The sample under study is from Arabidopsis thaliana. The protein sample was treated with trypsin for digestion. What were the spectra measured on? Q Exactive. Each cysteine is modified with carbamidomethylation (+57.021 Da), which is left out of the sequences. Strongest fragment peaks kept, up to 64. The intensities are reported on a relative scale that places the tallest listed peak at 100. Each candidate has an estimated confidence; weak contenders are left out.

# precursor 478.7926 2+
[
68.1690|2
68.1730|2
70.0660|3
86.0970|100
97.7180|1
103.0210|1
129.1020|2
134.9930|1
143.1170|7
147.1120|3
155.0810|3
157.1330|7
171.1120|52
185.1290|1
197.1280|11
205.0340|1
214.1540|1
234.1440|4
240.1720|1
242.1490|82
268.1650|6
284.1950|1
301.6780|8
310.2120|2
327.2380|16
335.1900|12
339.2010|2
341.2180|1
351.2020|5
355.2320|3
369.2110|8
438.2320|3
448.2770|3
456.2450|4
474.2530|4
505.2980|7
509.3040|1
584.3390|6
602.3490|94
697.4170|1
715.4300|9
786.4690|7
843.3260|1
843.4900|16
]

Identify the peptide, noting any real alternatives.
LGALPGLTSK
Probability: 99%

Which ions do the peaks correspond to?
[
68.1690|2 ?
68.1730|2 ?
70.0660|3 imm. P
86.0970|100 imm. L/I
97.7180|1 ?
103.0210|1 ?
129.1020|2 y1-H2O+
134.9930|1 ?
143.1170|7 a2+
147.1120|3 y1+
155.0810|3 int. PG
157.1330|7 int. AL-CO
171.1120|52 b2+
185.1290|1 int. AL
197.1280|11 ?
205.0340|1 ?
214.1540|1 a3+
234.1440|4 y2+
240.1720|1 ?
242.1490|82 b3+
268.1650|6 int. LPG
284.1950|1 ?
301.6780|8 y6++
310.2120|2 ?
327.2380|16 a4+
335.1900|12 y3+
339.2010|2 int. GALP
341.2180|1 ?
351.2020|5 ?
355.2320|3 b4+
369.2110|8 int. PGLT
438.2320|3 ?
448.2770|3 y4+
456.2450|4 int. PGLTS
474.2530|4 ?
505.2980|7 y5+
509.3040|1 b6+
584.3390|6 y6-H2O+
602.3490|94 y6+
697.4170|1 y7-H2O+
715.4300|9 y7+
786.4690|7 y8+
843.3260|1 ?
843.4900|16 y9+
]

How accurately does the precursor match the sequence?
Calc. m/z 478.7924, error +0.4 ppm.

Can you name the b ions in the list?
b2, b3, b4 and b6.

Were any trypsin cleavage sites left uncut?
Zero missed sites.

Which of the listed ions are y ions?
y1, y2, y3, y4, y5, y6, y7, y8 and y9.